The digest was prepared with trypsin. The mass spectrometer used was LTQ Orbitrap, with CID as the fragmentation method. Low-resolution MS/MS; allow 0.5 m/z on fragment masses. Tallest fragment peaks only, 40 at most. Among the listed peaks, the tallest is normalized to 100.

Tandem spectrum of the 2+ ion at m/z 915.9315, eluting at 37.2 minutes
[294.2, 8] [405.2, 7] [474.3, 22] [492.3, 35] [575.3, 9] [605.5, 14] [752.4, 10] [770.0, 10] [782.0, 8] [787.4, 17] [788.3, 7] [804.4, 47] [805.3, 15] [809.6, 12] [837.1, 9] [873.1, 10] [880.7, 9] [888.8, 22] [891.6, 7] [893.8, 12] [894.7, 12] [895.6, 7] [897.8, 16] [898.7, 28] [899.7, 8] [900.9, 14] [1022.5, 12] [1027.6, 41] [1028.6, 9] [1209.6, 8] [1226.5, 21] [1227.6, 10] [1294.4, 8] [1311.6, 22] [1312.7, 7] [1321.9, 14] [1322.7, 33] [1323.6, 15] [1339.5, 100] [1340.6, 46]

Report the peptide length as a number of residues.
The peptide is 15 residues long.

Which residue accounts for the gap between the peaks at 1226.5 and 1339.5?
A gap of 113.0 fits leucine or isoleucine (L/I), residue mass 113.1.

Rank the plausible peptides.
C(cam)REENDFAGFLPTFK (99%)

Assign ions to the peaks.
294.2: y2; 405.2: y7(2+); 474.3: y4-18; 492.3: y4; 575.3: b4; 605.5: y5; 752.4: y6; 787.4: b6-17; 788.3: b6-17 13C; 804.4: b6; 805.3: b6 13C; 809.6: y7; 880.7: y8; 1022.5: b8; 1027.6: y9; 1028.6: y9 13C; 1209.6: b10-17; 1226.5: b10; 1227.6: b10 13C; 1311.6: a11; 1322.7: b11-17; 1323.6: b11-17 13C; 1339.5: b11; 1340.6: b11 13C